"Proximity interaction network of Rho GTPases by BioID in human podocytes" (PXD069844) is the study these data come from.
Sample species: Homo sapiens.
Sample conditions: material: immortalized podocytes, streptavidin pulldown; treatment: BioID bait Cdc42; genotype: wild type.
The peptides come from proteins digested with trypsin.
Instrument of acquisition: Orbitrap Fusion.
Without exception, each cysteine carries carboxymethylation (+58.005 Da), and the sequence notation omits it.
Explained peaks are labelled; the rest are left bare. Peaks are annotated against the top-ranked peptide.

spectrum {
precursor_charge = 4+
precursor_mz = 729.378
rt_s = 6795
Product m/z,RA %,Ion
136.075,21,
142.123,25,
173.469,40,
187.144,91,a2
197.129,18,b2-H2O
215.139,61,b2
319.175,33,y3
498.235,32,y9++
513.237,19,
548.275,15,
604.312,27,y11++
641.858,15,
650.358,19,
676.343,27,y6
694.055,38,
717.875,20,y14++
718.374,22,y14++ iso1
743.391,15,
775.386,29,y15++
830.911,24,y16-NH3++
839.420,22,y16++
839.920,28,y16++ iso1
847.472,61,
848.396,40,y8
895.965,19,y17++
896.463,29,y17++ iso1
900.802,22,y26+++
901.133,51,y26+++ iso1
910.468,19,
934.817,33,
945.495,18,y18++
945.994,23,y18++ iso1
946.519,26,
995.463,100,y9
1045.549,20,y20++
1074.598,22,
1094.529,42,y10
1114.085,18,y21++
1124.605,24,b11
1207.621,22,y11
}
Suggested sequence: LTSDATVHSIVIQDGGLLVFGDNKDGSR
Confidence: firm, 99%
Modified residues: none | Calculated monoisotopic mass: 2913.4832 Da | Cleavages seen: 14 of 27 | Protein: Cell surface hyaluronidase CEMIP2 (CEMIP2, Q9UHN6) | Position in protein: 143-170 | Taxon: Homo sapiens | Order not shown by the fragments: L1-T2, S3-V7, S9-I10, G15-L17, G21-D22, N23-D25, G26-R28